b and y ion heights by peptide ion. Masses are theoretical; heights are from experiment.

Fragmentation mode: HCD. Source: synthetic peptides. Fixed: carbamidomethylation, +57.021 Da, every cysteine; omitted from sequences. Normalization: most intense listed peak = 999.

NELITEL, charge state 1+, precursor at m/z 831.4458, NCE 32
(244.093 739) (b2)|(261.145 30) (y2)|(357.177 999) (b3)|(362.192 60) (y3)|(470.261 60) (b4)
(475.276 30) (y4)|(571.309 20) (b5)

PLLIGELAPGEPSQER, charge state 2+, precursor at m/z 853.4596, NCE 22
(175.119 20) (y1)|(211.144 50) (b2)|(324.228 130) (b3)|(437.312 110) (b4)|(494.334 40) (b5)
(616.305 150) (y5)|(623.376 120) (b6)|(691.849 20) (y13^2)|(736.460 230) (b7)|(748.391 50) (y14^2)
(802.369 30) (y7)|(807.497 619) (b8)|(899.422 999) (y8)|(904.550 10) (b9)|(970.459 330) (y9)
(1083.543 110) (y10)|(1090.614 100) (b11)|(1212.585 50) (y11)|(1269.607 200) (y12)|(1382.691 70) (y13)
(1495.775 10) (y14)

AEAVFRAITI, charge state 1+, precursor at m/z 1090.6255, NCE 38
(201.087 529) (b2)|(233.150 80) (y2)|(272.124 999) (b3)|(371.193 320) (b4)|(518.261 50) (b5)
(573.372 80) (y5)|(674.362 360) (b6)|(720.440 60) (y6)|(745.399 80) (b7)|(858.483 60) (b8)
(890.546 280) (y8)|(959.531 70) (b9)

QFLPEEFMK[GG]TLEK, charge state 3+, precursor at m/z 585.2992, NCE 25
(147.113 50) (y1)|(276.134 30) (b2)|(276.155 30) (y2)|(366.716 30) (y5^2)|(389.218 50) (b3)
(432.236 70) (y6^2)|(490.287 100) (y4)|(505.771 110) (y7^2)|(570.292 30) (y8^2)|(615.314 20) (b5)
(634.813 20) (y9^2)|(683.329 999) (b10^2)|(732.425 160) (y5)|(739.871 160) (b11^2)|(744.356 70) (b6)
(813.416 20) (y12^2)|(863.466 130) (y6)|(891.425 30) (b7)|(1010.534 60) (y7)|(1139.577 20) (y8)